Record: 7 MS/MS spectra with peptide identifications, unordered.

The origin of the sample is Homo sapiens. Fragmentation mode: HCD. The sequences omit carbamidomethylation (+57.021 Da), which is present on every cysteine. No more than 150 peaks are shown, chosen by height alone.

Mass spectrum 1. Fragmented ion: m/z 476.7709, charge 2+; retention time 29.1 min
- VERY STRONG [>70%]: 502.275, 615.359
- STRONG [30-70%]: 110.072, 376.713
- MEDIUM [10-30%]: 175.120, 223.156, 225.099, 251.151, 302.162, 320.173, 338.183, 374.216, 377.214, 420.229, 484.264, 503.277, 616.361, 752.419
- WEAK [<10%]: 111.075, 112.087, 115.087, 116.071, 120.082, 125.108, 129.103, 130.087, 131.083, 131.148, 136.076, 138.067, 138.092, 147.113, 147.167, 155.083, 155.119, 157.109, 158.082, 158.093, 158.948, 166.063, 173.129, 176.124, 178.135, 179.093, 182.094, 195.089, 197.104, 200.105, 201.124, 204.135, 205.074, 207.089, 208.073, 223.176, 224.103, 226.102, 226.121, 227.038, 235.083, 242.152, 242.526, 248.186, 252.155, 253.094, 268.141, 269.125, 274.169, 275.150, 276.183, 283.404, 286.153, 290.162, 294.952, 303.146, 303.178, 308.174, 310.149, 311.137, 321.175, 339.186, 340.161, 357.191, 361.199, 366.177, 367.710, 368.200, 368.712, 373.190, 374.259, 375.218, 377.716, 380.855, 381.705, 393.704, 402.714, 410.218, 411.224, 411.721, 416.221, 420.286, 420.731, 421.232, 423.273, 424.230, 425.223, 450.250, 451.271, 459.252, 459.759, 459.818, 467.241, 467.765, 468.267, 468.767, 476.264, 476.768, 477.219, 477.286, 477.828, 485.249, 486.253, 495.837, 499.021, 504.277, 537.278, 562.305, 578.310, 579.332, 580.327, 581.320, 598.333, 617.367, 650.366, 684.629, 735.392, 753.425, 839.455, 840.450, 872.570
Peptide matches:
  LSHLQAQR	confident, 99%
Modified residues: none
Bonds covered: 7 of 7
Order not fixed by the main ion series: none
Annotated peaks: 615.359 (y5), 502.275 (y4), 376.713 (y6++), 110.072 (Imm-H), 338.183 (b3), 616.361 (y5 iso1), 420.229 (y7++), 175.120 (y1), 251.151 (HL internal), 374.216 (y3), 225.099 (SH internal), 377.214 (y6++ iso1), 320.173 (b3-H2O), 503.277 (y4 iso1), 223.156 (HL-CO internal), 752.419 (y6), 484.264 (y4-H2O), 485.249 (y4-NH3), 476.768 (parent++), 839.455 (y7), 173.129 (a2), 303.178 (y2), 753.425 (y6 iso1), 207.089 (SH-H2O internal), 420.731 (y7++ iso1), 598.333 (y5-NH3), 201.124 (b2), 158.093 (y1-NH3), 368.200 (y6-NH3++), 411.224 (y7-H2O++), 286.153 (y2-NH3), 423.273 (a4), 377.716 (y6++ iso2), 357.191 (y3-NH3), 339.186 (b3 iso1), 321.175 (b3-H2O iso1), 242.152 (LQ internal), 451.271 (b4), 375.218 (y3 iso1), 200.105 (QA internal), 617.367 (y5 iso2), 467.765 (parent-H2O++), 450.250 (HLQA internal), 252.155 (HL internal iso1), 112.087 (Imm-R-NH3), 486.253 (y4-NH3 iso1), 111.075 (Imm-H iso1), 735.392 (y6-NH3), 197.104 (SH-CO internal), 650.366 (b6), 468.767 (parent-H2O++ iso2), 579.332 (b5), 468.267 (parent-H2O++ iso1), 421.232 (y7++ iso2), 562.305 (b5-NH3), 504.277 (y4 iso2), 157.109 (y1-H2O), 176.124 (y1 iso1), 226.102 (SH internal iso1)

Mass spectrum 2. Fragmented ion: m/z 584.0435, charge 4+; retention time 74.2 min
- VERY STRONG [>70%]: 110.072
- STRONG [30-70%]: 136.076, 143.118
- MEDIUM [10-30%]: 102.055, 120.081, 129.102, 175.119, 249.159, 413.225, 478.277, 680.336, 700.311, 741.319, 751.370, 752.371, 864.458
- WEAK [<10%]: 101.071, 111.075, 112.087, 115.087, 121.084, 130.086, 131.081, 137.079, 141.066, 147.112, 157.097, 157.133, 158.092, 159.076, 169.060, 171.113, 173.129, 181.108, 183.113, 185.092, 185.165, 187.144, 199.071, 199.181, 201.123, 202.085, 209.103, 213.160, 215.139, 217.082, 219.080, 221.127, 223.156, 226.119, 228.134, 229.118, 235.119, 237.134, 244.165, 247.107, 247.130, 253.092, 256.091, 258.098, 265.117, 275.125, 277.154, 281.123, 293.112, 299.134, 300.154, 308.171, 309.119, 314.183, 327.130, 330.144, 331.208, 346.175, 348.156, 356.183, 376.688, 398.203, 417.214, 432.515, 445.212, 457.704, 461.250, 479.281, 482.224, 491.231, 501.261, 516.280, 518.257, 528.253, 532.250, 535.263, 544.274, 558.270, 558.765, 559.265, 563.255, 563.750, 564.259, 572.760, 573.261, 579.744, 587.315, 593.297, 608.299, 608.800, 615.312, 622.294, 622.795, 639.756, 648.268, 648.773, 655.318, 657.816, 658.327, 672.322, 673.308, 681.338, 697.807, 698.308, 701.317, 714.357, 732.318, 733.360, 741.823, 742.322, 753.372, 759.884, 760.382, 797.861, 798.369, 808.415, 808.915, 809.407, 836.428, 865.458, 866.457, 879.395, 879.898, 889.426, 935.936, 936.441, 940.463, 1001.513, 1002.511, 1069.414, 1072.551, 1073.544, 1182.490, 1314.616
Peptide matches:
  EGSAVHHPPSYVAHLASDFGVR	probable, 90%
Modified residues: none
Bonds covered: 11 of 21
Order not fixed by the main ion series: E1-H7, P9-V12, G20-V21
Annotated peaks: 110.072 (Imm-H), 136.076 (Imm-Y), 143.118 (AV-CO internal), 478.277 (y4), 751.370 (y7), 175.119 (y1), 120.081 (Imm-F), 864.458 (y8), 680.336 (y6), 752.371 (y7 iso1), 129.102 (GV-CO internal), 102.055 (a1), 700.311 (b7-H2O), 563.255 (b6-H2O), 171.113 (AV internal), 808.415 (y15++), 865.458 (y8 iso1), 615.312 (PPSYVA internal), 1001.513 (y9), 479.281 (y4 iso1), 1072.551 (y10), 275.125 (HH internal), 572.760 (b11-H2O++), 327.130 (b4-H2O), 808.915 (y15++ iso1), 564.259 (b6-H2O iso1), 622.294 (b12-H2O++), 158.092 (y1-NH3), 256.091 (b3-H2O), 169.060 (b2-H2O), 657.816 (b13-H2O++), 111.075 (Imm-H iso1), 1002.511 (y9 iso1), 753.372 (y7 iso2), 544.274 (PPSYV internal), 681.338 (y6 iso1), 237.134 (VH internal), 491.231 (b10-H2O++), 348.156 (PSY internal), 461.250 (y4-NH3), 701.317 (b7-H2O iso1), 593.297 (y5), 159.076 (a2), 247.130 (HH-CO internal), 573.261 (b11-H2O++ iso1), 622.795 (b12-H2O++ iso1), 308.171 (AVH internal), 1314.616 (b13-H2O), 760.382 (y14++ iso1), 330.144 (PSY-H2O internal), 209.103 (AH internal), 157.097 (GV internal), 137.079 (Imm-Y iso1), 655.318 (PSYVAH internal), 181.108 (AH-CO internal), 501.261 (y9++), 235.119 (HP internal), 866.457 (y8 iso2), 759.884 (y14++), 314.183 (y3-NH3), 121.084 (Imm-F iso1), 185.092 (PS internal), 733.360 (y7-H2O), 331.208 (y3), 112.087 (Imm-R-NH3), 518.257 (PSYVA internal)

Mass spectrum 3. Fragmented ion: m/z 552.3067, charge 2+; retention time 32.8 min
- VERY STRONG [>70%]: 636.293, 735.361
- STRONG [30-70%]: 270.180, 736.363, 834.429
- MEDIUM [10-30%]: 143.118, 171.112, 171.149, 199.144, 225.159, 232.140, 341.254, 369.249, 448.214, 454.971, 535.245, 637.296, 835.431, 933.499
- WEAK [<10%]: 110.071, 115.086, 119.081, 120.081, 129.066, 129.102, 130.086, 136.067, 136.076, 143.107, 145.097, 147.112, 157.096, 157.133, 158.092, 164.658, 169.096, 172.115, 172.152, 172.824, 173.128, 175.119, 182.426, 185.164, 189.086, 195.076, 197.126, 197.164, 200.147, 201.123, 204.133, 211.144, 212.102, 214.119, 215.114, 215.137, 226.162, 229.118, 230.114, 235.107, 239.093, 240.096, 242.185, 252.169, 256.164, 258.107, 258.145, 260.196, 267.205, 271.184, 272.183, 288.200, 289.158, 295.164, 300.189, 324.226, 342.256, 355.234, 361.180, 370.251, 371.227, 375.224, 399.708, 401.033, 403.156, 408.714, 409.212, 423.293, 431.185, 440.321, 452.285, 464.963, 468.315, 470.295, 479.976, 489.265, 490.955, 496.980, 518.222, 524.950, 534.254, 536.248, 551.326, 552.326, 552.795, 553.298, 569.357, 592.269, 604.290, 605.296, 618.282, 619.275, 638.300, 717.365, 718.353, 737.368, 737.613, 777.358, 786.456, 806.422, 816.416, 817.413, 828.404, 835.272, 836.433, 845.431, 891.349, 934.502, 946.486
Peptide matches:
  GLVVVTSSEGR	confident, 99%
Modified residues: none
Bonds covered: 9 of 10
Order not fixed by the main ion series: G1-L2
Annotated peaks: 735.361 (y7), 636.293 (y6), 834.429 (y8), 270.180 (b3), 736.363 (y7 iso1), 171.112 (b2), 835.431 (y8 iso1), 535.245 (y5), 637.296 (y6 iso1), 369.249 (b4), 143.118 (a2), 171.149 (VV-CO internal), 199.144 (VV internal), 933.499 (y9), 232.140 (y2), 341.254 (a4), 448.214 (y4), 271.184 (b3 iso1), 536.248 (y5 iso1), 175.119 (y1), 934.502 (y9 iso1), 737.368 (y7 iso2), 370.251 (b4 iso1), 836.433 (y8 iso2), 440.321 (a5), 638.300 (y6 iso2), 201.123 (VT internal), 618.282 (y6-H2O), 468.315 (b5), 361.180 (y3), 408.714 (y8-H2O++), 342.256 (a4 iso1), 816.416 (y8-H2O), 817.413 (y8-H2O iso1), 158.092 (y1-NH3), 518.222 (y5-NH3), 409.212 (y8-H2O++ iso1), 172.115 (b2 iso1), 300.189 (VVT internal), 172.152 (VV-CO internal iso1), 173.128 (VT-CO internal), 242.185 (a3), 189.086 (TS internal), 252.169 (b3-H2O), 431.185 (y4-NH3), 215.114 (y2-NH3), 200.147 (VV internal iso1)

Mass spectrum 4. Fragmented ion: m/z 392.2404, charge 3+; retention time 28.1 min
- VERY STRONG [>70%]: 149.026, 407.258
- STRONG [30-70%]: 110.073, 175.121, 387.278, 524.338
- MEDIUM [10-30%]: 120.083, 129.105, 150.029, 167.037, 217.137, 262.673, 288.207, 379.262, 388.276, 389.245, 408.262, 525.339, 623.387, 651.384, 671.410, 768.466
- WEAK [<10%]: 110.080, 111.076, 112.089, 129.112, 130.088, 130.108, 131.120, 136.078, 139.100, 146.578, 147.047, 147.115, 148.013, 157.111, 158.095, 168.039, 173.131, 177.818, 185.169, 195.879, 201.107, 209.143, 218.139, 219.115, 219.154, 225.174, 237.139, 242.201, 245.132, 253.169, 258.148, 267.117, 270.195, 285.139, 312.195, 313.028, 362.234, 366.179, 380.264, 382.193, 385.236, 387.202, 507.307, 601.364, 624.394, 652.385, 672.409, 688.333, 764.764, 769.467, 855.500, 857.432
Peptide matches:
  RLHPFHVIR	confident, 99%
Modified residues: none
Bonds covered: 7 of 8
Order not fixed by the main ion series: R1-L2
Annotated peaks: 407.258 (b3), 524.338 (y4), 110.073 (Imm-H), 387.278 (y3), 175.121 (y1), 671.410 (y5), 217.137 (PF-CO internal), 379.262 (a3), 651.384 (b5), 525.339 (y4 iso1), 120.083 (Imm-F), 408.262 (b3 iso1), 288.207 (y2), 262.673 (y4++), 389.245 (b3-H2O), 768.466 (y6), 623.387 (a5), 270.195 (b2), 672.409 (y5 iso1), 209.143 (HV-CO internal), 112.089 (Imm-R-NH3), 652.385 (b5 iso1), 769.467 (y6 iso1), 380.264 (a3 iso1), 237.139 (HV internal), 157.111 (y1-H2O), 507.307 (y4-NH3), 242.201 (a2), 285.139 (FH internal), 382.193 (HPF internal), 624.394 (a5 iso1), 218.139 (PF-CO internal iso1), 253.169 (b2-NH3), 158.095 (y1-NH3), 245.132 (PF internal), 111.076 (Imm-H iso1)

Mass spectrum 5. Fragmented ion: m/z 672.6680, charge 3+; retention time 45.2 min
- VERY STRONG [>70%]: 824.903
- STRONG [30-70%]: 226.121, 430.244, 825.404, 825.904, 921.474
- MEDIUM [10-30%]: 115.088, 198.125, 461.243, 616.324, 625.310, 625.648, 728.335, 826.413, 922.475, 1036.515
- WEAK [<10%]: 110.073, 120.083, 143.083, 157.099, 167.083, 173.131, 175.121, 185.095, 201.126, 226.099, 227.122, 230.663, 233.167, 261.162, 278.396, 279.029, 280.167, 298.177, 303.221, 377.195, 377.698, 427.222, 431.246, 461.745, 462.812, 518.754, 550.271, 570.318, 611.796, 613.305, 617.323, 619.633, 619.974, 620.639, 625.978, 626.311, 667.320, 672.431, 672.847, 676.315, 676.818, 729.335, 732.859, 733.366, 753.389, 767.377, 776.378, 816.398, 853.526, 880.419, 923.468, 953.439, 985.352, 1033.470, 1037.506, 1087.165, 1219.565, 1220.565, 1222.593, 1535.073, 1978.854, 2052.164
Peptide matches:
  AAPQPSLEWDPAHWPTGR	confident, 99%
Modified residues: none
Bonds covered: 12 of 17
Order not fixed by the main ion series: P3-Q4, P11-A12, P15-G17
Annotated peaks: 824.903 (y14++), 825.404 (y14++ iso1), 226.121 (PQ internal), 921.474 (y8), 430.244 (y4), 825.904 (y14++ iso2), 616.324 (y5), 461.243 (y8++), 115.088 (a2), 198.125 (PQ-CO internal), 728.335 (PSLEWD internal), 826.413 (y14++ iso3), 922.475 (y8 iso1), 1036.515 (y9), 625.310 (y16+++), 625.648 (y16+++ iso1), 732.859 (y12++), 427.222 (PSLE internal), 461.745 (y8++ iso1), 1222.593 (y10), 753.389 (y6), 611.796 (y10++), 776.378 (y13++), 280.167 (PSL-H2O internal), 880.419 (y15-NH3++), 377.195 (y6++), 227.122 (PQ internal iso1), 431.246 (y4 iso1), 676.315 (y11++), 667.320 (y11-H2O++), 110.073 (Imm-H), 518.754 (y9++), 617.323 (y5 iso1), 185.095 (PS internal), 729.335 (PSLEWD internal iso1), 626.311 (y16+++ iso3), 676.818 (y11++ iso1), 767.377 (y13-H2O++), 625.978 (y16+++ iso2), 816.398 (y14-NH3++), 733.366 (y12++ iso1), 298.177 (PSL internal), 377.698 (y6++ iso1), 613.305 (PSLEW internal), 167.083 (PS-H2O internal), 201.126 (SL internal), 175.121 (y1), 157.099 (PS-CO internal), 143.083 (b2), 173.131 (SL-CO internal)

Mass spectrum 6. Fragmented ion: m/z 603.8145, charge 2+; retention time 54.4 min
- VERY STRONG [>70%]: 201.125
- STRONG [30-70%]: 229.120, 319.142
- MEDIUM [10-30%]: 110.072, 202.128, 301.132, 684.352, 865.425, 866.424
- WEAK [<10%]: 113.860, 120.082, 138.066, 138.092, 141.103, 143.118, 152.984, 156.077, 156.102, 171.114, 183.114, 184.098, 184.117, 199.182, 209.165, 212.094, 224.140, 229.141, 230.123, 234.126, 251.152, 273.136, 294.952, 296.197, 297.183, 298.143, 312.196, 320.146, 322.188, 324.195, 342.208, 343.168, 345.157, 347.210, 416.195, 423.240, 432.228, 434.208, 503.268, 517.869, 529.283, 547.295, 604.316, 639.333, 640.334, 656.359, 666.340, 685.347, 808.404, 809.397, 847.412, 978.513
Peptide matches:
  DLIGGFTALHY	confident, 99%
Modified residues: none
Bonds covered: 6 of 10
Order not fixed by the main ion series: D1-L2, G5-T7, H10-Y11
Annotated peaks: 201.125 (a2), 229.120 (b2), 319.142 (y2), 865.425 (y8), 301.132 (y2-H2O), 110.072 (Imm-H), 866.424 (y8 iso1), 202.128 (a2 iso1), 251.152 (LH internal), 808.404 (y7), 320.146 (y2 iso1), 432.228 (y3), 230.123 (b2 iso1), 978.513 (y9), 120.082 (Imm-F), 171.114 (IG internal), 322.188 (ALH internal), 503.268 (y4), 847.412 (y8-H2O), 342.208 (b3), 324.195 (b3-H2O), 423.240 (TALH internal), 143.118 (IG-CO internal)

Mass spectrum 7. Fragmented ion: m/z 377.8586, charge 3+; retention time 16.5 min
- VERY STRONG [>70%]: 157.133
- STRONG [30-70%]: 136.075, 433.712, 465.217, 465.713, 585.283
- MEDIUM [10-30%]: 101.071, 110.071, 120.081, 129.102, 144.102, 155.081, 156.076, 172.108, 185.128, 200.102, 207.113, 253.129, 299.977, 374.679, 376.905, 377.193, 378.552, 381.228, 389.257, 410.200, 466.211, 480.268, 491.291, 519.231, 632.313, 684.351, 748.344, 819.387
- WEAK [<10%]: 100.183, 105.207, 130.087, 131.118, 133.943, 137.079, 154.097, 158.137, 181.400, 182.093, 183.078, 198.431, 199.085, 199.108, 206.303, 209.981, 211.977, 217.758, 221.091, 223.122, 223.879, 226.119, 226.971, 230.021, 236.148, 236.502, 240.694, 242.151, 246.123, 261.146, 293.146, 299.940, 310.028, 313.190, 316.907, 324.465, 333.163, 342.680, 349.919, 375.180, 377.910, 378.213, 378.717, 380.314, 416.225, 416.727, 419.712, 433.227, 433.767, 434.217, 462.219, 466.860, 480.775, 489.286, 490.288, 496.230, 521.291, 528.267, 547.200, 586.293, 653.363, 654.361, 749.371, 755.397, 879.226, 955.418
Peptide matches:
  AIQAYGM[Oxidation]KPH	confident, 99%
Modified residues: oxidation on M7
Bonds covered: 8 of 9
Order not fixed by the main ion series: A1-I2
Annotated peaks: 157.133 (a2), 136.075 (Imm-Y), 465.713 (y8-NH3++), 585.283 (y5), 253.129 (y2), 101.071 (Imm-Q), 466.211 (y8-NH3++ iso1), 110.071 (Imm-H), 172.108 (QA-CO internal), 748.344 (y6), 185.128 (b2), 156.076 (y1), 200.102 (QA internal), 819.387 (y7), 684.351 (y6-CH4SO), 374.679 (y6++), 381.228 (y3), 410.200 (y7++), 342.680 (y6-CH4SO++), 375.180 (y6++ iso1), 293.146 (y5++), 242.151 (IQ internal), 261.146 (y5-CH4SO++), 528.267 (y4), 137.079 (Imm-Y iso1), 333.163 (GM[Oxidation]K internal), 313.190 (b3), 158.137 (a2 iso1)